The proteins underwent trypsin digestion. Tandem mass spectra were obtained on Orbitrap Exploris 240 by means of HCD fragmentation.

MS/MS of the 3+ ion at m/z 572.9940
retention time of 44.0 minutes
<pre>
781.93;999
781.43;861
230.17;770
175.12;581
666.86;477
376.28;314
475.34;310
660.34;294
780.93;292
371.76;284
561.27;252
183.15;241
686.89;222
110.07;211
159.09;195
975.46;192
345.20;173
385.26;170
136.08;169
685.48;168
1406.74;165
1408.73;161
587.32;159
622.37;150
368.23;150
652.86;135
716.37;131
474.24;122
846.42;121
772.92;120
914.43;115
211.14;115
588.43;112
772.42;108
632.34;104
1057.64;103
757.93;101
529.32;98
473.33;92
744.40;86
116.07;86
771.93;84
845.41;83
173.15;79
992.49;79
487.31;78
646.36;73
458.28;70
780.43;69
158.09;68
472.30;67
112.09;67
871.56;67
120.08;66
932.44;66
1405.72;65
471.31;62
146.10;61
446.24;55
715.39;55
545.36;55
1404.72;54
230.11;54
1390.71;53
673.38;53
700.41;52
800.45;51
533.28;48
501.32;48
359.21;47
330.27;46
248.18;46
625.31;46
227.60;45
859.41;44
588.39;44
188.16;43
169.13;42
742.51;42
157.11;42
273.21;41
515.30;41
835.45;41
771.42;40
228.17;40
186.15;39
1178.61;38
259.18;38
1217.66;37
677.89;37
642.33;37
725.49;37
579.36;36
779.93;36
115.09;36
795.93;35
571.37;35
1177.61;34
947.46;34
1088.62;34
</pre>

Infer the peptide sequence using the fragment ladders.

In neutral form, the 3+ precursor at m/z 572.9940 has a mass of 1715.960 Da.

y series, C-terminal end first, starting from the mass of water plus a proton (19.018):
y1 175.12: +156.10 = R
y3 385.26: +210.14 = a gap that could be L/I + P
y4 742.51: +357.25 = K(+229.16)
y5 871.56: +129.05 = E
y6 1057.64: +186.08 = W
Remainder from the last y ion to MH+: 659.33 = unidentified residues

Reading the b ions from the N-terminus, with a proton (1.007) as the start:
b1 345.20: +344.19 = D with the terminal +229.16
b2 474.24: +129.04 = E
b3 561.27: +87.03 = S
b4 660.34: +99.07 = V
b5 846.42: +186.08 = W
b6 975.46: +129.04 = E

That gives (tmt)-DESVWEK(tmt)[210.14]R; these steps do not settle the rest.

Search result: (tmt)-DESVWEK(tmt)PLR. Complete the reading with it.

PL weighs 210.137, for the gap of 210.14.
Calculated mass 1715.961 Da; observed 1715.960 Da.

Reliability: firm
Matched peaks:
230.17: whole tag
175.12: y1
666.86: b7^2
660.34: b4
371.76: y4^2
561.27: b3
686.89: y9^2
159.09: Imm-W
975.46: b6
345.20: b1
385.26: y3
622.37: y8^2
368.23: y3-NH3
474.24: b2
846.42: b5
632.34: a4
1057.64: y6
529.32: y6^2
771.93: b9^2
158.09: y1-NH3
112.09: Imm-R-NH3
871.56: y5
446.24: a2
715.39: b8^2
673.38: WEK(tmt) internal
533.28: a3
742.51: y4
157.11: y1-H2O
677.89: y9-H2O^2
642.33: b4-H2O
725.49: y4-NH3
947.46: a6